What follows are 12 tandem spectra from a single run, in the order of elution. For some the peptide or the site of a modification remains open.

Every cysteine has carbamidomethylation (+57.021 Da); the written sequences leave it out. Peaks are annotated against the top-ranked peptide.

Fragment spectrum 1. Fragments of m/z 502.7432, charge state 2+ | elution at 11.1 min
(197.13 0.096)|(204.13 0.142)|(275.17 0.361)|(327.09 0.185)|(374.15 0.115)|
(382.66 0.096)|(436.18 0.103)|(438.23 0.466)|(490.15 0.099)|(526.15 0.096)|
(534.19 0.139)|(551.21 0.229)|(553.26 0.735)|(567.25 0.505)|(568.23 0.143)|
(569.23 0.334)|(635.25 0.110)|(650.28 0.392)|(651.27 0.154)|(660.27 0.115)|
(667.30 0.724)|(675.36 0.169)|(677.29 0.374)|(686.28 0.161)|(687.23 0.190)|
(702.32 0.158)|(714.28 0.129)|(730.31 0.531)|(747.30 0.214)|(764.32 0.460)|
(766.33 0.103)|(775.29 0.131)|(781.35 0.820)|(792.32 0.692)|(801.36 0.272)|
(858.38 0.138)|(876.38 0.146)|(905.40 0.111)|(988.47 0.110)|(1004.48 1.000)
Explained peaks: none made
Peptide: not identified

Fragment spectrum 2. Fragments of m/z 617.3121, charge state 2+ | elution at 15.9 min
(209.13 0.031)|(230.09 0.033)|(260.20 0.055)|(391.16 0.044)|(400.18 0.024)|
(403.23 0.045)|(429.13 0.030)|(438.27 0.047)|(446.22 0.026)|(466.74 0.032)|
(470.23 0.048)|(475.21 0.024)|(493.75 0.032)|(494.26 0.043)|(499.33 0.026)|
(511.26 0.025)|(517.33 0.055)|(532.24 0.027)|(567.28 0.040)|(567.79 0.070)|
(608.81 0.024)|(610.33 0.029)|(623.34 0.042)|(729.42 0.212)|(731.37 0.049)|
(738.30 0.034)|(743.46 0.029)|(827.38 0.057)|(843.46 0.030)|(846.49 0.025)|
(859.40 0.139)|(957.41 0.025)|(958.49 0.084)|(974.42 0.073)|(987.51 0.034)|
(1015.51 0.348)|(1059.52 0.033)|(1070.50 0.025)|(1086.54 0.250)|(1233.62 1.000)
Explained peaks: y2 at 260.20 | y4 at 517.33 | y6 at 729.42 | y7 at 843.46 | y8 at 958.49 | y9 at 1015.51 | y10 at 1086.54 | b4 at 391.16 | b9 at 974.42 | y4-H2O at 499.33 | b8-H2O at 827.38 | b9-NH3 at 957.41 | b10-NH3 at 1070.50 | precursor at 1233.62 | internal-PDKE at 470.23
Peptide: FAGDNPDKELK, very strong
Molecular formula: C54H84N14O19; Monoisotopic mass: 1232.6037 Da; Termini: one end was not made by the enzyme

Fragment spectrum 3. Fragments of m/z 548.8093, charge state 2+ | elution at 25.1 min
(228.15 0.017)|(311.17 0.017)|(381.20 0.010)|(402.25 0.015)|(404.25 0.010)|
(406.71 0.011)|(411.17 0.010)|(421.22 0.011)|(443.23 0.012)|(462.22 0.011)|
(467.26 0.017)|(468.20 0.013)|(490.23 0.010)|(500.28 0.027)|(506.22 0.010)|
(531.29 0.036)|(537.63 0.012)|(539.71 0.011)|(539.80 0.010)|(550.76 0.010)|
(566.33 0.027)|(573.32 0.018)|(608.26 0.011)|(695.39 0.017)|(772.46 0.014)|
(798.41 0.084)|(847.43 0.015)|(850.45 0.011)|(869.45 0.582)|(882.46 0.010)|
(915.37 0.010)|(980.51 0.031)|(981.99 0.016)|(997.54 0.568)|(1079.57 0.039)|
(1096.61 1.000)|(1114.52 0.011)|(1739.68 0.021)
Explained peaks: y3 at 402.25 | y4 at 531.29 | y7 at 798.41 | y8 at 869.45 | y9 at 997.54 | b6 at 566.33 | y9-NH3 at 980.51 | precursor-H2O 2+ at 539.80 | precursor at 1096.61
Peptide: VKAN(-nh3)GIELNR, moderate

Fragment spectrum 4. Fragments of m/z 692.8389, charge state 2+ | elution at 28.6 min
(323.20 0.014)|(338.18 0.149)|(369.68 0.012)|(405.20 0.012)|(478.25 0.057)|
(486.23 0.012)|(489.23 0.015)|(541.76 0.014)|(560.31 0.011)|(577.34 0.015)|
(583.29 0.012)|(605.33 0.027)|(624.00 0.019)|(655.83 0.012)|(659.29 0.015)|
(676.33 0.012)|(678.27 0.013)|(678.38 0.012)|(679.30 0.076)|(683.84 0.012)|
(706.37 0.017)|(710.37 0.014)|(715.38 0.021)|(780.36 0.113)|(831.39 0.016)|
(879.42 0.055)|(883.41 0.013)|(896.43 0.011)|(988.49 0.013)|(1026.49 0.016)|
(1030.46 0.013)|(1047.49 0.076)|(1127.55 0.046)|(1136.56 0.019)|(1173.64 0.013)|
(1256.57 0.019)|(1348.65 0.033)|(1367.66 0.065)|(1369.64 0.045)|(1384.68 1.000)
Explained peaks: y2 at 338.18 | y5 at 679.30 | y6 at 780.36 | y7 at 879.42 | y8 at 1026.49 | y9 at 1127.55 | y10 at 1256.57 | b5 at 605.33 | b6 at 706.37 | b9 at 1047.49 | b4-NH3 at 489.23 | b9-NH3 at 1030.46 | a5 at 577.34 | a6 at 678.38 | precursor-H2O 2+ at 683.84 | precursor at 1384.68
Peptide: KETFVTPEDYR, very strong
Molecular formula: C62H93N15O21; Monoisotopic mass: 1383.6670 Da; Termini: one end was not made by the enzyme

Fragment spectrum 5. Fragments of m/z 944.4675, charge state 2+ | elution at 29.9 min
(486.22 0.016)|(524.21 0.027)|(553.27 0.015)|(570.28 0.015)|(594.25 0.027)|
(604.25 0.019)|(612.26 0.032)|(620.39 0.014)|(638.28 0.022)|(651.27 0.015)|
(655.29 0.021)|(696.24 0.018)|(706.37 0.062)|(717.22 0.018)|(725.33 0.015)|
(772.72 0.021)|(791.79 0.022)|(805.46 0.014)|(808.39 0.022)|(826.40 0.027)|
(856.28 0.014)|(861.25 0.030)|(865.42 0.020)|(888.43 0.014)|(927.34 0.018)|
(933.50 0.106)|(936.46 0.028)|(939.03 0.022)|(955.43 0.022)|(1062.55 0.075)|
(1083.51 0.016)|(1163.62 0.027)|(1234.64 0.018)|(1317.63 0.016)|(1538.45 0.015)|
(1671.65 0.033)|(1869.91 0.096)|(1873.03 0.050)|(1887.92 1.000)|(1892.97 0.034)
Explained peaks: y7 at 706.37 | y8 at 805.46 | y10 at 933.50 | y11 at 1062.55 | y13 at 1234.64 | b5 at 553.27 | b8 at 826.40 | b9 at 955.43 | b11 at 1083.51 | b8-H2O at 808.39
Peptide: ILD(-h2o)DNTATEGAVSSQLSGK, very weak; or ILDD(-h2o)NTATEGAVSSQLSGK, very weak; or ILDDNT(-h2o)ATEGAVSSQLSGK, very weak

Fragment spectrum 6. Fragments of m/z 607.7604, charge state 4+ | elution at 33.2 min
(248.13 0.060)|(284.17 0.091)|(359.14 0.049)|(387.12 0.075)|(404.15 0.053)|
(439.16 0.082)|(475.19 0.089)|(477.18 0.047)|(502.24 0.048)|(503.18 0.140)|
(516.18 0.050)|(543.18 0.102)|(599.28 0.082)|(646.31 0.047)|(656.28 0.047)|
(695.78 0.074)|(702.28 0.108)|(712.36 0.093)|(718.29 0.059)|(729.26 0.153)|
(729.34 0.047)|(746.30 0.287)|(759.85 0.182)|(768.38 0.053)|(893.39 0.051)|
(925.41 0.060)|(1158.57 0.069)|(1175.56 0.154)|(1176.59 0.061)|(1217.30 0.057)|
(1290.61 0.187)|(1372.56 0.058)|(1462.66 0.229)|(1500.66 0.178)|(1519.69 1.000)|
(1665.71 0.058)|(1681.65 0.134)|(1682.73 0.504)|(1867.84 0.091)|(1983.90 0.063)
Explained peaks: y2 at 284.17 | y5 at 599.28 | y6 at 712.36 | y10 at 1175.56 | y11 at 1290.61 | y14 2+ at 759.85 | y16 at 1867.84 | b3 at 359.14 | b6 at 746.30 | y14-H2O at 1500.66 | y16-H2O 2+ at 925.41 | b5-NH3 at 543.18 | b6-NH3 at 729.26
Peptide: GWDSNWYGGNDYGDKLAEDHK with an M+1 precursor, moderate; or GWDSN(deam)WYGGNDYGDKLAEDHK, very weak

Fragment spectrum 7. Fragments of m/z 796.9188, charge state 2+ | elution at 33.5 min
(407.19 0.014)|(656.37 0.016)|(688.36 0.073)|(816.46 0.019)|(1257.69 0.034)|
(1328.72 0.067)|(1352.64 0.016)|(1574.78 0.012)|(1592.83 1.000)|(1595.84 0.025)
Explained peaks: y6 at 688.36 | y7 at 816.46 | y11 at 1257.69 | y12 at 1328.72 | b4 at 407.19 | precursor at 1592.83
Peptide: TYAAQELKGDELVR, strong
Molecular formula: C69H113N19O24; Monoisotopic mass: 1591.8206 Da; Termini: one end was not made by the enzyme

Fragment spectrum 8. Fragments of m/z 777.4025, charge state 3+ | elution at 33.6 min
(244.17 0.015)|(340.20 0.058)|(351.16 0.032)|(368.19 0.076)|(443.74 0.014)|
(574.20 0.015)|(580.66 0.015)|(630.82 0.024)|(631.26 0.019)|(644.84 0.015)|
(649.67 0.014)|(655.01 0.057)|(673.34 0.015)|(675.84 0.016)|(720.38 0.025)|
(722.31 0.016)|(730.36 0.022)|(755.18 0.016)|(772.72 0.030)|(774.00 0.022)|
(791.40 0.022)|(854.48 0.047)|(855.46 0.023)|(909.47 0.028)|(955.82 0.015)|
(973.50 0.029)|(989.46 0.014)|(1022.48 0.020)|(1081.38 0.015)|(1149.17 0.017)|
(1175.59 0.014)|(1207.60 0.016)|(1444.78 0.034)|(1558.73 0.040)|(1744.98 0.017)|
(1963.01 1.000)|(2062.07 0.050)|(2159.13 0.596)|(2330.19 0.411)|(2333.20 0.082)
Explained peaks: y12 2+ at 673.34 | y14 2+ at 791.40 | y18 at 1963.01 | y19 at 2062.07 | y20 at 2159.13 | y20 3+ at 720.38 | b4 at 368.19 | b9 2+ at 443.74 | y18-NH3 2+ at 973.50 | b4-NH3 at 351.16 | a4 at 340.20 | precursor at 2330.19
Peptide: GNPVPNVAHVDLTNPMASQQLK, very weak

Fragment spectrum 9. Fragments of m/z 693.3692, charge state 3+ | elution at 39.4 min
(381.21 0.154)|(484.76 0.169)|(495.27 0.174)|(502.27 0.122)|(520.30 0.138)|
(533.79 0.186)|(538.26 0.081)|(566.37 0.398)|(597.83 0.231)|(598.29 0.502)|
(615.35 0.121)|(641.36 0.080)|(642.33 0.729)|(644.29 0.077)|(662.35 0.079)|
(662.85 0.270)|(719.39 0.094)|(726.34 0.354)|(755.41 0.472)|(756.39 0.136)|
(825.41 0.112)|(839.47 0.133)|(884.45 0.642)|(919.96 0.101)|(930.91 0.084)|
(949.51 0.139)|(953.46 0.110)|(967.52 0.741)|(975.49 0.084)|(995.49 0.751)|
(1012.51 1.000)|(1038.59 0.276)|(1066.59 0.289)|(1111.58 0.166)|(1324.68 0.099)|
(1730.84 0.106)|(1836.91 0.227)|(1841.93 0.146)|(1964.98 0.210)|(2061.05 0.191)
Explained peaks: y3 at 381.21 | y5 at 642.33 | y6 at 755.41 | y7 at 884.45 | y8 at 1012.51 | y9 at 1111.58 | y17 at 1836.91 | b6 at 566.37 | b9 at 839.47 | b10 at 967.52 | b11 at 1066.59 | b11 2+ at 533.79 | b12 2+ at 597.83 | b13 2+ at 662.35 | y8-NH3 at 995.49 | b10-H2O at 949.51 | a11 at 1038.59
Peptide: IKPGVATGDQVQEIFNYAK, very strong
Molecular formula: C94H148N24O29; Monoisotopic mass: 2077.0844 Da; Termini: one end was not made by the enzyme

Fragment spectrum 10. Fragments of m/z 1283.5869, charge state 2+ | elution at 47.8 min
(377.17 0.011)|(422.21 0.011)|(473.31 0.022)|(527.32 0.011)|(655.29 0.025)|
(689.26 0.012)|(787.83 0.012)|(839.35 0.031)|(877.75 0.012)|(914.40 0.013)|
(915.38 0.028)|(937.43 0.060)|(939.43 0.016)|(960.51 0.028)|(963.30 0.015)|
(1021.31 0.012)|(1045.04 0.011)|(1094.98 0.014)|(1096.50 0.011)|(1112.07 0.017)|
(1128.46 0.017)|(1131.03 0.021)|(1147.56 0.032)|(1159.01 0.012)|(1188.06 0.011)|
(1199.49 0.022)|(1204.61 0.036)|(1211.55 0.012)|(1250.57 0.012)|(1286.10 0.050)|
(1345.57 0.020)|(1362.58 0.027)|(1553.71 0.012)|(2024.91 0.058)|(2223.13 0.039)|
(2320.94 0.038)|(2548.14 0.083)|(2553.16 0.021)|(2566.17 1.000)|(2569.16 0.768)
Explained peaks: y9 at 937.43 | y11 at 1147.56 | y15 at 1553.71 | b5 at 655.29 | b11 at 1362.58 | b11-NH3 at 1345.57 | precursor at 2566.17
Peptide: VFMYNQMVDAYGPIPYTEAGN(deam)GK, weak

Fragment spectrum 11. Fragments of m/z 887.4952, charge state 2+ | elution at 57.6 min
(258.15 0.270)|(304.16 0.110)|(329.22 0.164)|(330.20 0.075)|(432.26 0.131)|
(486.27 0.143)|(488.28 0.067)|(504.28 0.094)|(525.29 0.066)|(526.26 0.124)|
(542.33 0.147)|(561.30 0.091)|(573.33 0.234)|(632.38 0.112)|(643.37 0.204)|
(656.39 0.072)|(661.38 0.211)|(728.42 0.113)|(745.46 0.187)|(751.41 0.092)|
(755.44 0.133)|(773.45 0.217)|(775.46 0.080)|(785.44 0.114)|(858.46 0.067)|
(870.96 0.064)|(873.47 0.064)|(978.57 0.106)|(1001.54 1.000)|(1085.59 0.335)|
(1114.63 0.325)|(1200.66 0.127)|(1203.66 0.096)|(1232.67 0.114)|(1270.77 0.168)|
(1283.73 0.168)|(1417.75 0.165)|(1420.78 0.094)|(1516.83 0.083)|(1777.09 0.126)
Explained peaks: y5 at 542.33 | y6 at 643.37 | y9 at 1001.54 | y10 at 1114.63 | y14 at 1516.83 | b3 at 258.15 | b5 at 504.28 | b6 at 561.30 | b8 at 773.45 | b12 at 1232.67 | b5-H2O at 486.27 | b8-H2O at 755.44 | a8 at 745.46 | internal-GVF at 304.16
Peptide: SIGVFGVLPNFTPLANK, strong
Molecular formula: C84H132N20O22; Monoisotopic mass: 1772.9825 Da; Termini: one end was not made by the enzyme

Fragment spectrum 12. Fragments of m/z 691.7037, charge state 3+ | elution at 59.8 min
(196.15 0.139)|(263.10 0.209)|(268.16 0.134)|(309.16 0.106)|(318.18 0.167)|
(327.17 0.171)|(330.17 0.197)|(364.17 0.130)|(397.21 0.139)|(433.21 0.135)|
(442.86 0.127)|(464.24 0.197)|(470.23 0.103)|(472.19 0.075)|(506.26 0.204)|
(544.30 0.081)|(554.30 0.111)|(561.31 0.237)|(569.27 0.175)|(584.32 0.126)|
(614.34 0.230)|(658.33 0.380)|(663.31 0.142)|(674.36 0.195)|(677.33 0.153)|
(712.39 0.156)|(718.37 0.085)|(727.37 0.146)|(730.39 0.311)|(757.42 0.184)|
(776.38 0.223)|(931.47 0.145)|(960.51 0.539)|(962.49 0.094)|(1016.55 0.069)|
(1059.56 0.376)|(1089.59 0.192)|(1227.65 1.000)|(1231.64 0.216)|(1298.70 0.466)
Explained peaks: y4 at 470.23 | y6 at 730.39 | y8 at 960.51 | y9 at 1059.56 | y11 at 1227.65 | y11 2+ at 614.34 | y12 at 1298.70 | b5 at 561.31 | y6-H2O at 712.39 | b4-NH3 at 397.21 | b6-H2O at 658.33 | internal-FD at 263.10 | internal-AFDV at 433.21
Peptide: QITAFDVAPAVVMFLGEHK, strong
Molecular formula: C96H149N23O26S; Monoisotopic mass: 2072.0765 Da; Termini: one end was not made by the enzyme

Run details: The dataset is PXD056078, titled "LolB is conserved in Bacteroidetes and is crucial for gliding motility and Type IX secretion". The sample was obtained from Flavobacterium johnsoniae. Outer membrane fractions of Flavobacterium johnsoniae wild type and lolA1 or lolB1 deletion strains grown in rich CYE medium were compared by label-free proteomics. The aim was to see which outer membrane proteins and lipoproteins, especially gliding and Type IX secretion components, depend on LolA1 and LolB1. Protein digestion was performed with trypsin. Acquired on timsTOF Pro.